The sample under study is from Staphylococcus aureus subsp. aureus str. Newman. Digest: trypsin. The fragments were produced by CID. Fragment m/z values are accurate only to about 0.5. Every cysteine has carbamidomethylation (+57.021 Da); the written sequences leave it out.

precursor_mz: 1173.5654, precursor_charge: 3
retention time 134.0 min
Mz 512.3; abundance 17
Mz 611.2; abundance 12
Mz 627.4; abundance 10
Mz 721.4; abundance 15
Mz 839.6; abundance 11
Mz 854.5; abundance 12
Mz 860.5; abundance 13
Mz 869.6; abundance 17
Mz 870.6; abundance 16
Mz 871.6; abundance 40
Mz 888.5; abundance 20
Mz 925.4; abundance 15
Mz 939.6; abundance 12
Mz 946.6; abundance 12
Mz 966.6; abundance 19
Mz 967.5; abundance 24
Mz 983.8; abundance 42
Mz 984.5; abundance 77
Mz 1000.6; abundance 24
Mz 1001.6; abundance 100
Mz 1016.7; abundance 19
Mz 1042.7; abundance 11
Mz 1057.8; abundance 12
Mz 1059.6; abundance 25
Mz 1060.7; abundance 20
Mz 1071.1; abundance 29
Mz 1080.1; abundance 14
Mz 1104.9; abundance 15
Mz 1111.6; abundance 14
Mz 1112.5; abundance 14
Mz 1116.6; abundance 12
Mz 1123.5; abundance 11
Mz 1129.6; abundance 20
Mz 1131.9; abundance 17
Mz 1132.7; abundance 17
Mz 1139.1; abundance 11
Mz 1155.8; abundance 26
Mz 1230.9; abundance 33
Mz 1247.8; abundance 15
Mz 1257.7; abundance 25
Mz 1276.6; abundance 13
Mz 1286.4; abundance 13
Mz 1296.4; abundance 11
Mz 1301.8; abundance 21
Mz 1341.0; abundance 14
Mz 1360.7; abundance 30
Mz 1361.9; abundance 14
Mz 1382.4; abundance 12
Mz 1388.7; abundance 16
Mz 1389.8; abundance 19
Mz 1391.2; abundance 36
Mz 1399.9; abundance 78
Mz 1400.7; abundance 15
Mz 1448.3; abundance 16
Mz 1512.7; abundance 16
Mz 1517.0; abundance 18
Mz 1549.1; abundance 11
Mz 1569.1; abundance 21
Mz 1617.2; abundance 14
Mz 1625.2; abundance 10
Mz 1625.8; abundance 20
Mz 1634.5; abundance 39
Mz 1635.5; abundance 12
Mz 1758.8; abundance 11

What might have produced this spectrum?
1) IK[+8.0142]VEQDPGALGMLGTNQNQQMQEMMNQLMPK[+8.0142], probability 99%

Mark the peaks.
1399.9 [y25^2] | 1634.5 [b29^2] | 1391.2 [b25^2] | 1230.9 [y21^2] | 1360.7 [b13] | 1059.6 [b10] | 1257.7 [y10] | 1000.6 [y8] | 1569.1 [b28^2] | 1060.7 [b10+i] | 1129.6 [y9] | 1517.0 [y12] | 869.6 [y7] | 1131.9 [b21^2] | 1448.3 [b26^2 or y26-H2O^2] | 1388.7 [y11] | 1247.8 [b12] | 1361.9 [b13+i] | 1111.6 [y9-H2O] | 1080.1 [y18^2] | 1116.6 [b11] | 1382.4 [b25-H2O^2] | 946.6 [b9] | 1042.7 [b10-NH3 or y17-H2O^2] | 1758.8 [y14]

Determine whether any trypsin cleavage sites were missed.
No site was missed.

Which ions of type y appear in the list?
y7, y8, y9, y10, y11, y12, y14, y18, y21 and y25.

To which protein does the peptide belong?
ATP-dependent protease ATPase subunit HslU (hslU, A6QGF4), residues 203 to 233.